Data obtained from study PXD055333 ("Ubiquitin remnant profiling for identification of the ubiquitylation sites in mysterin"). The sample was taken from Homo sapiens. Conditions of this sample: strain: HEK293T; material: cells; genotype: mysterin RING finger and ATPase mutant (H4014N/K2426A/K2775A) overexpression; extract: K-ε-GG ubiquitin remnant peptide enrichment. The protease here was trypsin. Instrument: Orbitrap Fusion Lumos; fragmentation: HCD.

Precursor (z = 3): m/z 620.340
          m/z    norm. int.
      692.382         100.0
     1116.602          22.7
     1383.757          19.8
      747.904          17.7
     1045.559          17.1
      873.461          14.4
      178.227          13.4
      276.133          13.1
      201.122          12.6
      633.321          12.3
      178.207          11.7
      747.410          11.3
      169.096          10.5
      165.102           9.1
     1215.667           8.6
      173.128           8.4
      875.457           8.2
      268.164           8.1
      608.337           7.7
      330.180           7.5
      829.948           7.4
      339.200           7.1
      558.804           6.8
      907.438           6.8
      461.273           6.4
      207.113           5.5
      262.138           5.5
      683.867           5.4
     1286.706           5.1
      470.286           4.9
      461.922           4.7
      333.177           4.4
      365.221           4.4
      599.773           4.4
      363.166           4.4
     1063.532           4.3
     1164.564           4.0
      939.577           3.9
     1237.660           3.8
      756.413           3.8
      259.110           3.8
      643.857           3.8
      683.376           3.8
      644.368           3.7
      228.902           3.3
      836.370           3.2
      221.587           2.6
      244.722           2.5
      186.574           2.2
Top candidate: ISFQPAVAGIK[+114.0429]GDKADK
Match confidence: 0.99
Molecular formula: C82H135N23O26
Calculated monoisotopic mass: 1857.9949 Da
Matched intensity: 78%
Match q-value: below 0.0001
Protein's organism: Homo sapiens
Precursor neutral mass: 1857.998 Da
Residues whose order the peaks leave open: G9-I10, G12-D13, D16-K17
Assigned peaks: 169.096: PA internal, 173.128: a2, 201.122: b2, 262.138: y2, 268.164: PAV internal, 276.133: FQ internal, 330.180: b3-18, 333.177: y3, 339.200: PAVA internal, 363.166: SFQ internal, 461.273: y4, 558.804: y10^2, 608.337: y11^2, 633.321: y6, 643.857: y12^2, 683.376: y13-18^2, 683.867: y13-17^2, 692.382: y13^2, 747.410: y14-18^2, 747.904: y14-17^2, 756.413: y14^2, 829.948: y15^2, 873.461: y16^2, 875.457: y7, 1045.559: y9, 1116.602: y10, 1215.667: y11, 1286.706: y12, 1383.757: y13